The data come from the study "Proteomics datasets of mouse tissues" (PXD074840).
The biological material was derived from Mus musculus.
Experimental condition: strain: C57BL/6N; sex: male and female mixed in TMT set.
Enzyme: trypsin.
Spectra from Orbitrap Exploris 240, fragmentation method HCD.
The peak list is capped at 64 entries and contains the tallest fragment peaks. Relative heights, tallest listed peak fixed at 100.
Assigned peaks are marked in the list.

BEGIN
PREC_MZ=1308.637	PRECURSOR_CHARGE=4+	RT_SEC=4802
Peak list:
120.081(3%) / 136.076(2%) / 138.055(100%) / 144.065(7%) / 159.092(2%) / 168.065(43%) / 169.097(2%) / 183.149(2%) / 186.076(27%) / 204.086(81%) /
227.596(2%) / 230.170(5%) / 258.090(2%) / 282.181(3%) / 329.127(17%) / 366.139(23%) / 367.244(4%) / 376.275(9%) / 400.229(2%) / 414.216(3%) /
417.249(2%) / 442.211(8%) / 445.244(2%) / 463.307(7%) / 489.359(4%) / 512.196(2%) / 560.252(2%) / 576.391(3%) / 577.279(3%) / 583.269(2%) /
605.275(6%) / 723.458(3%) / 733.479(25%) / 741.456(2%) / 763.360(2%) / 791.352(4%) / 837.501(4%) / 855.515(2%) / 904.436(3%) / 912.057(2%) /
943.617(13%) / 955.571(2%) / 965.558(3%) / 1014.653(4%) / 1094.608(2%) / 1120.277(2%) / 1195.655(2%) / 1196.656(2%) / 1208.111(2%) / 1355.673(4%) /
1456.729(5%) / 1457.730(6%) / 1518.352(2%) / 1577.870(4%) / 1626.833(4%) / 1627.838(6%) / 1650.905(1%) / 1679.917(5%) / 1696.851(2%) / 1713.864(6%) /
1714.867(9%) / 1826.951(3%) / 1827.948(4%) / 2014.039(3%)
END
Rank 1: no reliable match
Neutral mass: 5230.519 Da